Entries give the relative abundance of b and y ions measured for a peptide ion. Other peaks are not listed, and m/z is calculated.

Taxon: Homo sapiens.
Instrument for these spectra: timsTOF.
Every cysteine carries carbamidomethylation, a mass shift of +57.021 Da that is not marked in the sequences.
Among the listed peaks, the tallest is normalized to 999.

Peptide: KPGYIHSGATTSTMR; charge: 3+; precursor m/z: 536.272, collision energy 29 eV
446.240 (I=705) "b4"
494.239 (I=699) "y4"
506.764 (I=517) "b10++"
524.746 (I=999) "y10++"
559.324 (I=489) "b5"
595.287 (I=398) "y5"
691.330 (I=726) "y13++"
696.334 (I=489) "y6"
696.383 (I=328) "b6"
739.856 (I=552) "y14++"
767.372 (I=259) "y7"
824.393 (I=384) "y8"
911.425 (I=370) "y9"
1048.484 (I=398) "y10"

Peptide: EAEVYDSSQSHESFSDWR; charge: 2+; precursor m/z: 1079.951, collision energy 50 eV
330.130 (I=999) "b3"
361.198 (I=456) "y2"
476.225 (I=630) "y3"
563.257 (I=242) "y4"
797.358 (I=572) "y6"
1063.459 (I=495) "y8"

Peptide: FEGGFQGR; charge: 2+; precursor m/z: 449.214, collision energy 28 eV
232.140 (I=232) "y2"
277.118 (I=250) "b2"
360.199 (I=443) "y3"
507.267 (I=35) "y4"
564.289 (I=299) "y5"
621.310 (I=999) "y6"
750.353 (I=387) "y7"

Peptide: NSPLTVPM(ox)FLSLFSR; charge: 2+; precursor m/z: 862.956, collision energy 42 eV
409.219 (I=472) "y3"
412.219 (I=409) "b4"
513.267 (I=500) "b5"
609.336 (I=590) "y5"
612.335 (I=490) "b6"
869.488 (I=472) "y7"
1113.576 (I=999) "y9"
1212.645 (I=291) "y10"
1313.692 (I=754) "y11"
1316.692 (I=336) "b12"
1610.861 (I=481) "y14"

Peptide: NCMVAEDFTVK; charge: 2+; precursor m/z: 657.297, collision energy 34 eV
275.081 (I=999) "b2"
505.190 (I=441) "b4"
609.324 (I=621) "y5"
738.367 (I=378) "y6"
809.404 (I=450) "y7"
908.472 (I=459) "y8"
1039.513 (I=432) "y9"

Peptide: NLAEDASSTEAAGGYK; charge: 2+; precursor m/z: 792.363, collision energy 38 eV
495.256 (I=999) "y5"
614.278 (I=98) "b6"
695.336 (I=357) "y7"
701.310 (I=303) "b7"
796.384 (I=616) "y8"
883.416 (I=482) "y9"
970.448 (I=473) "y10"
1041.485 (I=80) "y11"
1156.512 (I=107) "y12"
1285.554 (I=562) "y13"
1356.591 (I=241) "y14"

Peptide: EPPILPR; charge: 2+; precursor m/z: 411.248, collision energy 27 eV
272.172 (I=155) "y2"
385.256 (I=318) "y3"
498.340 (I=159) "y4"
595.393 (I=999) "y5"
692.445 (I=360) "y6"